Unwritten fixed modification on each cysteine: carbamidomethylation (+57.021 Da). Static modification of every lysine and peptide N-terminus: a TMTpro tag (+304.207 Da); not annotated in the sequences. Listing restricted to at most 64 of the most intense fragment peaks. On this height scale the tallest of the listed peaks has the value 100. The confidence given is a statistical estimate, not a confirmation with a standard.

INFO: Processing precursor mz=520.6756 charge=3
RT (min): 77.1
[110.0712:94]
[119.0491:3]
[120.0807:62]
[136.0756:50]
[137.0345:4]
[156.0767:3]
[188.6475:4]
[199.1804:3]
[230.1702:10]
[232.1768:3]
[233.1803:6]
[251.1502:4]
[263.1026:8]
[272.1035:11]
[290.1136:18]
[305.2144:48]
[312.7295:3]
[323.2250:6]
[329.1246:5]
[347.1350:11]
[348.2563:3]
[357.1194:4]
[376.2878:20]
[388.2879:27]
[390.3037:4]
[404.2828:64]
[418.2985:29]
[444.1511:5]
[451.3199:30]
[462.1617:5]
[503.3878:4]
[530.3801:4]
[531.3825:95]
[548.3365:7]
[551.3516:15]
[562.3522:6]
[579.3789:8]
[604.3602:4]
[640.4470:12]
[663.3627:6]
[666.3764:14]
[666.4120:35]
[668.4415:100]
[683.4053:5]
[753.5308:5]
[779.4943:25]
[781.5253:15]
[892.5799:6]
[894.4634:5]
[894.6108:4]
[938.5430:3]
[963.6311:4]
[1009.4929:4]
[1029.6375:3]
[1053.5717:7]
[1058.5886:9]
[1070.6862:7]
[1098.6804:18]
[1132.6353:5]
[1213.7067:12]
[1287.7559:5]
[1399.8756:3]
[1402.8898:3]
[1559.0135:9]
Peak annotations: 110.07 = Imm-H; 251.15 = int. IH; 305.21 = intact tag; 390.30 = a1; 418.30 = b1; 451.32 = y1; 503.39 = a2; 531.38 = b2; 562.35 = y2-NH3; 579.38 = y2; 640.45 = a3; 666.41 = y3; 668.44 = b3; 753.53 = a4; 779.49 = y4; 781.53 = b4; 892.58 = y5; 894.61 = b5; 963.63 = b6-H2O; 1029.64 = y6
Candidates, best first:
* LIHLLSQK [99%]
Error: -0.4 ppm
Intensity explained: 52%
Backbone bonds with an ion: 7 of 7
Source protein: Patatin-like phospholipase domain containing 6 (Pnpla6, M0R715)
Location: 727-734
Species: Rattus norvegicus

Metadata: The analysed material came from Rattus norvegicus. Sample conditions: material: hippocampus; time: young adult (8 weeks old at start); tmt mix: ethanol gavage and water gavage rats; fraction: 6. Protease for the digest: trypsin. Acquired on Q Exactive HF.